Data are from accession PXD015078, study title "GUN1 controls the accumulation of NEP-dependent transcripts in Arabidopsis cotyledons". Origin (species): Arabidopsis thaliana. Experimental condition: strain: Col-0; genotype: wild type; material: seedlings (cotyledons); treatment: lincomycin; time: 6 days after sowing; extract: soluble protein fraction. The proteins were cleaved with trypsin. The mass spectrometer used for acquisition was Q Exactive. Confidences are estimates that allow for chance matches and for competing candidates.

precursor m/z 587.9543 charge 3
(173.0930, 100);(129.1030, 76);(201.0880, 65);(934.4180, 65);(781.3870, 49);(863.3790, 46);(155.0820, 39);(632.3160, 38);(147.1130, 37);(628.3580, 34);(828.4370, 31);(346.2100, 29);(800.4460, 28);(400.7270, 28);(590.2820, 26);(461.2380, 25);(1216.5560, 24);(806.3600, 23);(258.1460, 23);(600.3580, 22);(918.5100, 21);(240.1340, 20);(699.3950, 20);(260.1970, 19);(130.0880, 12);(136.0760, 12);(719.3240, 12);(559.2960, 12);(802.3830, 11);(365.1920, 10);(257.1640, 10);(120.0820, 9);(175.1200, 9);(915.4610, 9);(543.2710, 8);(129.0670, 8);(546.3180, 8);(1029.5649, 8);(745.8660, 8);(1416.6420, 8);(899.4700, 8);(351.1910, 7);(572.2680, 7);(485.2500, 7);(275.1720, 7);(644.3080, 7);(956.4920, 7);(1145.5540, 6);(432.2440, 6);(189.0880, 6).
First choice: AEAGRFPVAGSEEDAQK (firm)
Intensity explained: 70%
Order taken from the database: A1-E2, G4-R5
Identified fragments:
- imm. F, 120.0820
- internal AG, 129.0670
- y1-H2O, 129.1030
- y1-NH3, 130.0880
- y1, 147.1130
- a2, 173.0930
- b2, 201.0880
- y2-H2O, 257.1640
- y2-NH3, 258.1460
- y2, 275.1720
- y3, 346.2100
- b7 2+, 365.1920
- y4, 461.2380
- b5, 485.2500
- y5-H2O, 572.2680
- y5, 590.2820
- b6, 632.3160
- y6, 719.3240
- y14 2+, 745.8660
- y15 2+, 781.3870
- a8, 800.4460
- y7, 806.3600
- b8, 828.4370
- y8, 863.3790
- b9, 899.4700
- y9, 934.4180
- b10, 956.4920
- b14, 1416.6420